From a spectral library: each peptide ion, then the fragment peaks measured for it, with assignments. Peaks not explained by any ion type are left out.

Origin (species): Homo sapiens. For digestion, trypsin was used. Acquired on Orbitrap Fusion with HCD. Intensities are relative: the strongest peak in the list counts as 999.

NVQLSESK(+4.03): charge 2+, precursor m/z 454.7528
133.127  106 y1-H2O
151.138  69 y1
186.124  999 a2
214.119  112 b2
214.155  57 QL-CO internal
217.082  51 SE internal
220.160  47 y2-H2O
228.135  45 VQ internal
238.170  267 y2
242.150  45 QL internal
342.179  62 b3
349.201  92 y3-H2O
367.213  71 y3
436.236  44 y4-H2O
567.331  334 y5
677.374  239 y6-H2O
678.362  537 y6-NH3
695.388  374 y6
794.455  46 y7
Conf.: almost certain, 99%

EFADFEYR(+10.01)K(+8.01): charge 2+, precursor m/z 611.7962
120.080  474 imm(F)
136.075  104 imm(Y)
249.123  749 a2
277.118  219 b2
380.708  171 y5^2
473.743  137 y7^2
484.300  423 y3
602.790  220 p-H2O^2
603.293  273 p-H2O^2 13C
760.411  854 y5
875.433  835 y6
946.471  999 y7
Conf.: highly likely, 95%